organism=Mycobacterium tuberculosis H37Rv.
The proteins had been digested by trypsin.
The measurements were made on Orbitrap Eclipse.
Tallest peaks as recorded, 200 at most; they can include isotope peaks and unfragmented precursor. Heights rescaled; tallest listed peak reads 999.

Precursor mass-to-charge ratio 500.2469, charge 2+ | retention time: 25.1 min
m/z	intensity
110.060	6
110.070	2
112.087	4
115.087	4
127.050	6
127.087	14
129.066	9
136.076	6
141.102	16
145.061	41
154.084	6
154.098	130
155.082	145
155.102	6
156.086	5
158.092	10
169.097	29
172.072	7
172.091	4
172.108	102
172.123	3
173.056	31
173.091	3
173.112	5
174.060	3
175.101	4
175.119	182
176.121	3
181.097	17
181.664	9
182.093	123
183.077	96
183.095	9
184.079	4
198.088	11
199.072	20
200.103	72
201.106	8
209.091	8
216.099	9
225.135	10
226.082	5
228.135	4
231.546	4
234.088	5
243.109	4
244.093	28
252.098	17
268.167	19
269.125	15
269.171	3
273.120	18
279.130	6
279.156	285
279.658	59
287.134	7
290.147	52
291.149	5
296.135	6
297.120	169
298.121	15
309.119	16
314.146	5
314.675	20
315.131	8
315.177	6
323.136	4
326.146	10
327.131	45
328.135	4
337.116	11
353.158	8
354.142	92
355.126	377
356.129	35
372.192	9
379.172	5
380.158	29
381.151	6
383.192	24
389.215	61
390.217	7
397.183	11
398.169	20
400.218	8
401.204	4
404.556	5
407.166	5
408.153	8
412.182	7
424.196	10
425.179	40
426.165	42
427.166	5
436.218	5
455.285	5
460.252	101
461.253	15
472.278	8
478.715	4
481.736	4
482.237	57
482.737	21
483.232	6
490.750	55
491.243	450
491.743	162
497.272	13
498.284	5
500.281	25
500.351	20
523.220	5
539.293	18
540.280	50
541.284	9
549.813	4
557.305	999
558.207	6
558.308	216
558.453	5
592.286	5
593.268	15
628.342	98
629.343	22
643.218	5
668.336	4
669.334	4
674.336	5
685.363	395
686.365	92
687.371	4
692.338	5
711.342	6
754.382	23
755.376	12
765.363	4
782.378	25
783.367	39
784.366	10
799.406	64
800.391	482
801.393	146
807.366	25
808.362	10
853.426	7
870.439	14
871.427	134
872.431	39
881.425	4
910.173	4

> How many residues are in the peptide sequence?
Residues: 10.

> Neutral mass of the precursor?
Computed: 998.479 Da. Method: (m/z − 1.00728) × 2.

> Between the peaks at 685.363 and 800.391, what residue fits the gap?
The interval measures 115.028 and matches asparagine (N) with deamidation, residue mass 115.027.

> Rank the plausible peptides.
QAN(deam)GAPAVDR (99%)

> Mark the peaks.
  557.305 y5
  800.391 y8
  491.243 prec-H2O 2+
  685.363 y7
  355.126 b4-NH3
  279.156 y5 2+
  558.308 y5 M+1
  175.119 y1
  297.120 b3-H2O
  491.743 prec-H2O 2+ M+1
  801.393 y8 M+1
  871.427 y9
  182.093 b2-H2O
  172.108 a2
  460.252 y4
  628.342 y6
  183.077 b2-NH3
  686.365 y7 M+1
  354.142 b4-H2O
  200.103 b2
  389.215 y3
  279.658 y5 2+ M+1
  290.147 y2
  540.280 y5-NH3
  426.165 b5-NH3
  145.061 int(N(deam)G-CO)
  425.179 b5-H2O
  783.367 y8-NH3
  872.431 y9 M+1
  356.129 b4-NH3 M+1
  173.056 int(N(deam)G)
  169.097 int(AP)
  244.093 int(AN(deam)G)
  782.378 y8-H2O
  807.366 b9-H2O
  383.192 int(PAVD)
  629.343 y6 M+1
  314.675 y6 2+
  268.167 int(PAV)
  273.120 y2-NH3
  539.293 y5-H2O
  141.102 int(AP-CO)
  298.121 b3-H2O M+1
  593.268 b7-H2O
  461.253 y4 M+1
  784.366 y8-NH3 M+1
  158.092 y1-NH3
  808.362 b9-H2O M+1
  541.284 y5-NH3 M+1
  372.192 y3-NH3
  183.095 b2-H2O M+1
  129.066 int(GA)
  315.131 b3
  201.106 b2 M+1
  390.217 y3 M+1
  287.134 a3
  315.177 y6 2+ M+1
  692.338 b8-H2O
  436.218 y9 2+
  523.220 b6-NH3
  291.149 y2 M+1
  427.166 b5-NH3 M+1
  687.371 y7 M+2
  184.079 b2-NH3 M+1
  112.087 immonium R-NH3
  668.336 y7-NH3
  269.171 int(PAV) M+1
  176.121 y1 M+1
  174.060 int(N(deam)G) M+1